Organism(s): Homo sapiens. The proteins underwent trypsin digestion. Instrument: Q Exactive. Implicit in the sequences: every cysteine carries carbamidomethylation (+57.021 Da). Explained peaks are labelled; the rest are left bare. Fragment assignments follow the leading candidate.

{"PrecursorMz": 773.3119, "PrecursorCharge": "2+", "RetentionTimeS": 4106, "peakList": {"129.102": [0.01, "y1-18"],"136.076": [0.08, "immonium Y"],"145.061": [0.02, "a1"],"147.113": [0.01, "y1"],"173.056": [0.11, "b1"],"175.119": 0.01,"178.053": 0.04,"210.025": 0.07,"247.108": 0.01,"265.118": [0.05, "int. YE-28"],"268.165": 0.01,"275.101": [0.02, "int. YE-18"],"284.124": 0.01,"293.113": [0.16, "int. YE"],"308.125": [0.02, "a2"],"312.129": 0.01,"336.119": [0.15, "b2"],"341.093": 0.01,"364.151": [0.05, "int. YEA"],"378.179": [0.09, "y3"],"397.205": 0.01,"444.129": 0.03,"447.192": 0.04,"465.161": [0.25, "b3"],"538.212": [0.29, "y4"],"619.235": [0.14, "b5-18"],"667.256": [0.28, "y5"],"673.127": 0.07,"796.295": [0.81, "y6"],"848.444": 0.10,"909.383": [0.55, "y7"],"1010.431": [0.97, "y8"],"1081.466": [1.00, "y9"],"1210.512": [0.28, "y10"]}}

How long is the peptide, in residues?
Peptide length = 12 residues.

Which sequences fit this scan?
#1 [Carbamyl]-EYEATLEECCAK, 0.90

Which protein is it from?
Albumin (ALB, P02769, Bos taurus), residues 375 to 386.

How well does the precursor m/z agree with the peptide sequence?
The computed m/z is 773.3134; the error is therefore -2.0 ppm.

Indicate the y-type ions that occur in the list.
y1, y3, y4, y5, y6, y7, y8, y9 and y10.

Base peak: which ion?
It is y9 at m/z 1081.466: the last 9 residues (ATLEECCAK), charge 1+.